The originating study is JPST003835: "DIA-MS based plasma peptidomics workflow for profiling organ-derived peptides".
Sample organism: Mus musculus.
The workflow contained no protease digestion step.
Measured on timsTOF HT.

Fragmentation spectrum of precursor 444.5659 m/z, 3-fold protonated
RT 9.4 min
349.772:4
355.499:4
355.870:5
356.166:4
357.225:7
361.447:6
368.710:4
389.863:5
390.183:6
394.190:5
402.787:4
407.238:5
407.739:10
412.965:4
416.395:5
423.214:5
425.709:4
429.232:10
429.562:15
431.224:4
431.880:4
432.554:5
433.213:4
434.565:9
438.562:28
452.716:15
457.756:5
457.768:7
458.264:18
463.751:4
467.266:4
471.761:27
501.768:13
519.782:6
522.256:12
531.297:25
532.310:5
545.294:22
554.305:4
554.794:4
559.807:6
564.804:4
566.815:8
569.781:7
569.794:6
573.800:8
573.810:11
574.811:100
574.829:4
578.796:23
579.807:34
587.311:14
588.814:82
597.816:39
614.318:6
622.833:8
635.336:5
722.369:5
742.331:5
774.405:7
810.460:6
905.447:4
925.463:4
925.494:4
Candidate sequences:
  SALRSAAREFSH, probability 99%
Explained intensity: 40%; Backbone bonds with an ion: 7 of 11; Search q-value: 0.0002; Protein match: Contactin-associated protein 1 (Cntnap1, O54991); Measured neutral mass: 1330.676 Da
Peak assignments:
- y3, 390.183
- y8^2, 452.716
- y10^2, 587.311
- y11^2, 622.833
- b8^2, 407.238
- b9^2, 471.761
- b10^2, 545.294
- b11^2, 588.814
- y9-17^2, 522.256
- y10-17^2, 578.796
- y11-17^2, 614.318
- b9-17, 925.494
- b11-18^2, 579.807
- precursor-18^3, 438.562
- internal LRS, 357.225